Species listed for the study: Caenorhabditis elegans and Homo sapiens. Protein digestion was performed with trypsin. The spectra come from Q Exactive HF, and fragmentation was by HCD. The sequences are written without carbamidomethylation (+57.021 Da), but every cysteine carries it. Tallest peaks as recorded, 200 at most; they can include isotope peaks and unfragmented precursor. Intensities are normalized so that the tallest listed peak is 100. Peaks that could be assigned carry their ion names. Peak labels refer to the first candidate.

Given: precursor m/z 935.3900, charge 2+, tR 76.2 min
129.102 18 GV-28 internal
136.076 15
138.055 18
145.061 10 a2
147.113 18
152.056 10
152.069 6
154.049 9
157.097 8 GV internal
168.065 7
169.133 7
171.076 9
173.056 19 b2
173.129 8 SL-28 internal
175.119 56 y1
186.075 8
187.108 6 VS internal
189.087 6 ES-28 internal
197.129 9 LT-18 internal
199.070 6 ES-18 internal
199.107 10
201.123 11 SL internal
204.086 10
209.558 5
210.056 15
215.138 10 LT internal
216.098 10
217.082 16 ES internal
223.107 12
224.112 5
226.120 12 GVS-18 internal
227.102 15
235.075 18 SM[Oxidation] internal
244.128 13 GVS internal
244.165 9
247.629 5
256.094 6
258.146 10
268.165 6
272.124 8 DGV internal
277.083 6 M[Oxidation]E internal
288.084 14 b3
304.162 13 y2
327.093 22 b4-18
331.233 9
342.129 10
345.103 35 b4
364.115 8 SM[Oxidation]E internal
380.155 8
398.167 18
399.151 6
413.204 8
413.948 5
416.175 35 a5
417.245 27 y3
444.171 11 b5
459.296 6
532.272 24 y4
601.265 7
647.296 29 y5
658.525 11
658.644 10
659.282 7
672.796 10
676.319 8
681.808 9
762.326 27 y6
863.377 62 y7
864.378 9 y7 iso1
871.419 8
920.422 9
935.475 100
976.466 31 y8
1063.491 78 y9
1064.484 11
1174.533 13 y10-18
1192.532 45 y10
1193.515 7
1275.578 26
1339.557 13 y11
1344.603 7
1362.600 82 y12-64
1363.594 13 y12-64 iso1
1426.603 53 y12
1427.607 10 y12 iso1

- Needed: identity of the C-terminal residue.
  R, arginine.

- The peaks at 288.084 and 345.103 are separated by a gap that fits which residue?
  The peaks are 57.019 apart, matching glycine (G) with residue mass 57.021.

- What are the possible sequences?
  {"GDDGVSM[Oxidation]ESLTDDDIER": 0.99}